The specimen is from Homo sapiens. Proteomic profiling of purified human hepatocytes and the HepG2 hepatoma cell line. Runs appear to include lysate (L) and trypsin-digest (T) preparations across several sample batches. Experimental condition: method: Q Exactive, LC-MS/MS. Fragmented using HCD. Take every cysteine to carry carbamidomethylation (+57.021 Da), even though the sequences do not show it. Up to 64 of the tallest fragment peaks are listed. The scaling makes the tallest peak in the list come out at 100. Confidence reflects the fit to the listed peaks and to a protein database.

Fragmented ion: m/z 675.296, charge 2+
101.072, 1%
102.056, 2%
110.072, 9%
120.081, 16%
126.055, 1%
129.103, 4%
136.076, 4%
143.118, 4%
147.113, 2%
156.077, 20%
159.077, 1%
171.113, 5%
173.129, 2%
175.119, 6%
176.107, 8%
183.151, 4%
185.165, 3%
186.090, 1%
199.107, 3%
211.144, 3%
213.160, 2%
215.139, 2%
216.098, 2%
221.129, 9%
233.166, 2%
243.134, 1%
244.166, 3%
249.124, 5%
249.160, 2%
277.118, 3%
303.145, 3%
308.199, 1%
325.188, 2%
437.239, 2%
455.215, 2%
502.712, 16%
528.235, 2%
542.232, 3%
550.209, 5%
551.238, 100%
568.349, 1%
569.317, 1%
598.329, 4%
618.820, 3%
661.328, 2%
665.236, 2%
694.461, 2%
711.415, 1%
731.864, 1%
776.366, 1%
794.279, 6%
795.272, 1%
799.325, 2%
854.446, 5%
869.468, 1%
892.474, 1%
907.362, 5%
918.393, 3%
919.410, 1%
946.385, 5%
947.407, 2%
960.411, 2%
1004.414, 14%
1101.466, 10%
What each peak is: 156.077 -> y(1) +H; 303.145 -> y(2) +F; 550.209 -> y(4) +SC; 665.236 -> y(5) +D; 794.279 -> y(6) +E; 907.362 -> y(7) +L; 1004.414 -> y(8) +P; 502.712 -> y(8)(2+); 1101.466 -> y(9) +P; 551.238 -> y(9)(2+); 249.124 -> b(2) +FT; 542.232 -> y(9)-18(2+); 221.129 -> a(2); 171.113 -> internal-TP-28; 183.151 -> internal-PL-28; 199.107 -> internal-TP; 211.144 -> internal-PL; 215.139 -> internal-LE-28; 243.134 -> internal-LE; 308.199 -> internal-PPL; 437.239 -> internal-PPLE; 455.215 -> internal-PLED; 102.056 -> immonium E; 110.072 -> immonium H; 120.081 -> immonium F
Putative peptide: FTPPLEDSCFH
Assignment confidence: secure
Formula: C61H84N14O19S
Theoretical neutral mass: 1348.5758 Da
Bonds covered: 8 of 10
From protein: Epoxide hydrolase 1 (EPHX1, P07099)
Organism: Homo sapiens